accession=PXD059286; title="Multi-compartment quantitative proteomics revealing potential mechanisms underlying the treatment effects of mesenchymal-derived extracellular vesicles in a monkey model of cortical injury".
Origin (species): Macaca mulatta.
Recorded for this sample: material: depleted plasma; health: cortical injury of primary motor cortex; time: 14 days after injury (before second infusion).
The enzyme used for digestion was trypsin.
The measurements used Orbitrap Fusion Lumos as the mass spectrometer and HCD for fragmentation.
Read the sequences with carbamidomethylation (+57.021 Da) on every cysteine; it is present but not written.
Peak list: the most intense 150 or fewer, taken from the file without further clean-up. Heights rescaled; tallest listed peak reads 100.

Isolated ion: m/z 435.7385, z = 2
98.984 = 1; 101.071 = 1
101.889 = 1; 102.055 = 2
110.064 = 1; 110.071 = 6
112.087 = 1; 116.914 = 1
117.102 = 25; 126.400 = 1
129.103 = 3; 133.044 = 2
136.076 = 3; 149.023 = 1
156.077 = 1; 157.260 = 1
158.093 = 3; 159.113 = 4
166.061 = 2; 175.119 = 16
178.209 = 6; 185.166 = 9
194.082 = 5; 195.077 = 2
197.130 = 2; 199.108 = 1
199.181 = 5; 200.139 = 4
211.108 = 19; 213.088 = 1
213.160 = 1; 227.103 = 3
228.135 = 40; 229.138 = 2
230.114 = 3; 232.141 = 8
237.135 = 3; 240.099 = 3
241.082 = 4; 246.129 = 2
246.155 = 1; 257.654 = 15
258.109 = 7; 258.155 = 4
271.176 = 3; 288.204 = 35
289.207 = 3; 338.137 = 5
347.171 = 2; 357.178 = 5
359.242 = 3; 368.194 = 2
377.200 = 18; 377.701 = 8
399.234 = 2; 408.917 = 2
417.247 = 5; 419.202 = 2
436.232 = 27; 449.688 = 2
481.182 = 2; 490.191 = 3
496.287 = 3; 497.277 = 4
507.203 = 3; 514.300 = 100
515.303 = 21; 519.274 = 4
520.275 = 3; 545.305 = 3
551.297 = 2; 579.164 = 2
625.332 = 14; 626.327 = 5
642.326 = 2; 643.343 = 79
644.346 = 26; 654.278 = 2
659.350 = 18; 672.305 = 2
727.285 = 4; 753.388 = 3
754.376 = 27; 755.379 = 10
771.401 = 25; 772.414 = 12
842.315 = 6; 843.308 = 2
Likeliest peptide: VQEPELR
Confidence: high, 99%
PTMs: none | Elemental formula: C37H63N11O13 | Explained intensity: 70% | Measured neutral mass: 869.462 Da | Order not shown by the fragments: none
Ion assignments:
m/z 101.071: imm Q
m/z 102.055: imm E
m/z 112.087: imm R-NH3
m/z 158.093: y1-NH3
m/z 175.119: y1
m/z 199.108: EP-CO internal
m/z 200.139: a2
m/z 211.108: b2-NH3
m/z 227.103: EP internal
m/z 228.135: b2
m/z 229.138: b2 13C
m/z 230.114: QE-CO internal
m/z 240.099: QE-H2O internal
m/z 257.654: y4²⁺
m/z 258.109: QE internal
m/z 258.155: y4²⁺ 13C
m/z 271.176: y2-NH3
m/z 288.204: y2
m/z 289.207: y2 13C
m/z 357.178: b3
m/z 377.200: y6-H2O²⁺
m/z 377.701: y6-H2O²⁺ 13C
m/z 399.234: y3-H2O
m/z 417.247: y3
m/z 496.287: y4-H2O
m/z 497.277: y4-NH3
m/z 514.300: y4
m/z 515.303: y4 13C
m/z 625.332: y5-H2O
m/z 643.343: y5
m/z 644.346: y5 13C
m/z 753.388: y6-H2O
m/z 754.376: y6-NH3
m/z 755.379: y6-NH3 13C
m/z 771.401: y6